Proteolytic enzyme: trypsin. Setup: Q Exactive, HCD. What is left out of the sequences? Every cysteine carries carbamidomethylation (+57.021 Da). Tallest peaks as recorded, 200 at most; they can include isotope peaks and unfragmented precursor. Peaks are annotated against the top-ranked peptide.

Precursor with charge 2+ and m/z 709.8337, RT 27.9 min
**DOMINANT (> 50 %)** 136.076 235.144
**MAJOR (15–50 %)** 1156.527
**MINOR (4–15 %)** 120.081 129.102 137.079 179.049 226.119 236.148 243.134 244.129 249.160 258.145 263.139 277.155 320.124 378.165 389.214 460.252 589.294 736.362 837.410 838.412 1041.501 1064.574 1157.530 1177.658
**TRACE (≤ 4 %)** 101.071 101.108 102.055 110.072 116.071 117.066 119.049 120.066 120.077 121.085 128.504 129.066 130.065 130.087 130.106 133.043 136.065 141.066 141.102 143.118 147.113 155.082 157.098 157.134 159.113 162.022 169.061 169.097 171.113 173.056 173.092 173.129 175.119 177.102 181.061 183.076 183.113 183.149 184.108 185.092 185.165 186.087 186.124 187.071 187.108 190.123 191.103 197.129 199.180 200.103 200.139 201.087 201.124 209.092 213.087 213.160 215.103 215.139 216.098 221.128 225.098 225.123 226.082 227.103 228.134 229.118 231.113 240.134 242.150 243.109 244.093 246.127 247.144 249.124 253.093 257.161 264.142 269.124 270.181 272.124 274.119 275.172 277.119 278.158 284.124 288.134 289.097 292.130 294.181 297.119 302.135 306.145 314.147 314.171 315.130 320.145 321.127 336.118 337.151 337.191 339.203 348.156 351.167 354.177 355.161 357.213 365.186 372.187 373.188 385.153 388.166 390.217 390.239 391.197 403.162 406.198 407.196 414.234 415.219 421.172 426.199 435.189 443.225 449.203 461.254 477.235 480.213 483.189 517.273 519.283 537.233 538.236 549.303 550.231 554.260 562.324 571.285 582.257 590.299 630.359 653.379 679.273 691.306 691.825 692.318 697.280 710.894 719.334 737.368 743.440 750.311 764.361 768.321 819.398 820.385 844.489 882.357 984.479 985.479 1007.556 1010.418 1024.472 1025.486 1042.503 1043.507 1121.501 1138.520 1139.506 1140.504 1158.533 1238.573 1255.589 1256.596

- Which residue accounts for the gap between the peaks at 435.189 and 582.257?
  Gap: 147.068 | Match: phenylalanine (F) | Residue mass: 147.068

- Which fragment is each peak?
  101.071 Q immonium | 101.108 K immonium | 102.055 E immonium | 120.081 F immonium | 121.085 F immonium iso1 | 129.102 y1-18 | 130.087 y1-17 | 130.106 y1-18 iso1 | 136.076 Y immonium | 137.079 Y immonium iso1 | 147.113 y1 | 173.056 int. DG | 173.092 int. EA-28 | 183.076 int. EA-18 | 186.087 int. AN | 187.108 int. VD-28 | 201.087 int. EA | 215.103 int. VD | 221.128 int. FT-28 | 231.113 int. FT-18 | 235.144 a2 | 236.148 a2 iso1 | 243.109 int. NQ | 249.124 int. FT | 257.161 y2-18 | 258.145 y2-17 | 263.139 b2 | 264.142 b2 iso1 | 272.124 int. VDG | 275.172 y2 | 277.119 int. FE | 288.134 int. GFT-18 | 297.119 int. EAN-18 | 306.145 int. GFT | 314.147 int. ANQ | 315.130 int. EAN | 320.124 int. DGF | 321.127 int. DGF iso1 | 348.156 int. FEA | 372.187 y3-17 | 373.188 y3-17 iso1 | 378.165 b3 | 389.214 y3 | 390.217 y3 iso1 | 421.172 int. DGFT | 435.189 b4 | 443.225 y4-17 | 449.203 int. TFEA | 460.252 y4 | 461.254 y4 iso1 | 554.260 a5 | 571.285 y5-18 | 582.257 b5 | 589.294 y5 | 590.299 y5 iso1 | 719.334 y6-17 | 736.362 y6 | 737.368 y6 iso1 | 819.398 y7-18 | 820.385 y7-17 | 837.410 y7 | 838.412 y7 iso1 | 984.479 y8 | 985.479 y8 iso1 | 1024.472 y9-17 | 1041.501 y9 | 1042.503 y9 iso1 | 1043.507 y9 iso2 | 1138.520 y10-18 | 1139.506 y10-17 | 1140.504 y10-17 iso1 | 1156.527 y10 | 1157.530 y10 iso1 | 1158.533 y10 iso2 | 1238.573 y11-17 | 1255.589 y11 | 1256.596 y11 iso1

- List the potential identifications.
  1) YVDGFTFEANQK (near certain)